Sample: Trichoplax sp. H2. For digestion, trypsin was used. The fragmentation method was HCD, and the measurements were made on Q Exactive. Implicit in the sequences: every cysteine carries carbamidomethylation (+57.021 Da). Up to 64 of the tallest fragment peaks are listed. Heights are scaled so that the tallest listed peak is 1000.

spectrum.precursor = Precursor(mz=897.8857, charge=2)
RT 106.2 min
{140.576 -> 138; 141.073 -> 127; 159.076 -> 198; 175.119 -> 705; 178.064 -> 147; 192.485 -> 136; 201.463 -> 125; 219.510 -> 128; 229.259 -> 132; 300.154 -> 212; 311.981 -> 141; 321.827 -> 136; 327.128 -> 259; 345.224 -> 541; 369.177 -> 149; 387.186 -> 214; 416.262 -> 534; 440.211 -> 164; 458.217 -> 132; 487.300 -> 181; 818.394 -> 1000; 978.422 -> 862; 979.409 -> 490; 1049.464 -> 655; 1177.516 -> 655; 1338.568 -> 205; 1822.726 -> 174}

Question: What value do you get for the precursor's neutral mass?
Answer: The neutral mass is 1793.757 Da, from (m/z − 1.00728) × 2.

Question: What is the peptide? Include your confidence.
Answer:
1. SAIDACQACGCNAAGIR (confidence 99%)

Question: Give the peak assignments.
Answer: 159.076 -> b2 | 175.119 -> y1 | 300.154 -> int(AID) | 345.224 -> y3 | 369.177 -> b4-H2O | 387.186 -> b4 | 416.262 -> y4 | 440.211 -> b5-H2O | 487.300 -> y5 | 818.394 -> y8 | 978.422 -> y9 | 1049.464 -> y10 | 1177.516 -> y11

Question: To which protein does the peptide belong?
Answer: Uncharacterized protein (TRIADDRAFT_27868, B3S235, Trichoplax adhaerens), residues 379 to 395.